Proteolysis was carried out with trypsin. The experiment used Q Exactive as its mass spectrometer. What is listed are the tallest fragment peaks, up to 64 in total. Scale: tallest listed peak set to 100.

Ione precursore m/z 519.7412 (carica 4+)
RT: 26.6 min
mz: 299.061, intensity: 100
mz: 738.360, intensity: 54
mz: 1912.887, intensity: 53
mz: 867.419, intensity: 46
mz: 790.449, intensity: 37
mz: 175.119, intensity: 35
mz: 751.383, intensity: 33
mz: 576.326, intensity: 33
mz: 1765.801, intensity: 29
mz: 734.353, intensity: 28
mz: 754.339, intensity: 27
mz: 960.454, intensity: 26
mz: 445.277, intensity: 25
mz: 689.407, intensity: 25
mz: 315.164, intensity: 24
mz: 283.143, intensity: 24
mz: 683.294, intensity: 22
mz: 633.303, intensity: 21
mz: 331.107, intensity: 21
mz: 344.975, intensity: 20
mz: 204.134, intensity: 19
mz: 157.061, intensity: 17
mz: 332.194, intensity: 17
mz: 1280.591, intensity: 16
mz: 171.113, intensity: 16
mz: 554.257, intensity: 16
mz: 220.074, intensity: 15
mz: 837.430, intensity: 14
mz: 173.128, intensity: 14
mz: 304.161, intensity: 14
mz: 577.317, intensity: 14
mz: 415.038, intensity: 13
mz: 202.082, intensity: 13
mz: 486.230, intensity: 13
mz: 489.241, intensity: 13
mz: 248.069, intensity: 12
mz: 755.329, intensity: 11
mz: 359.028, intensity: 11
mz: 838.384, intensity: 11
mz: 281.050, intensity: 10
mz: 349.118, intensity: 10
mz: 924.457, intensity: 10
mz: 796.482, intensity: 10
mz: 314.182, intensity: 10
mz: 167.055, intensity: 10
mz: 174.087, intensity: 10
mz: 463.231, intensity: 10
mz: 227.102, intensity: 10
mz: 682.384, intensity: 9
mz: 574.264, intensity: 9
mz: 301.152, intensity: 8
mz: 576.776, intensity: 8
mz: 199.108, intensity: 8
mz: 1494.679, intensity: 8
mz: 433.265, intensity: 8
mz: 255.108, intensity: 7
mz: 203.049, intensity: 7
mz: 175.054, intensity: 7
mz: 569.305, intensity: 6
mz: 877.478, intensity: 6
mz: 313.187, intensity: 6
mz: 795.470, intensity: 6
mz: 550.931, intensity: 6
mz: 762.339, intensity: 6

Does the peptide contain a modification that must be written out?
The answer is no.

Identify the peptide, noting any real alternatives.
YFDRVDESSPEYQRER [0.99]

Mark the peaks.
175.119 is y1, 283.143 is a2, 304.161 is y2, 486.230 is internal DRVD, 489.241 is y7(2+), 550.931 is y13(3+), 734.353 is y5-NH3, 751.383 is y5, 960.454 is y7-NH3, 1280.591 is y10, 1494.679 is y12, 1765.801 is y14, 1912.887 is y15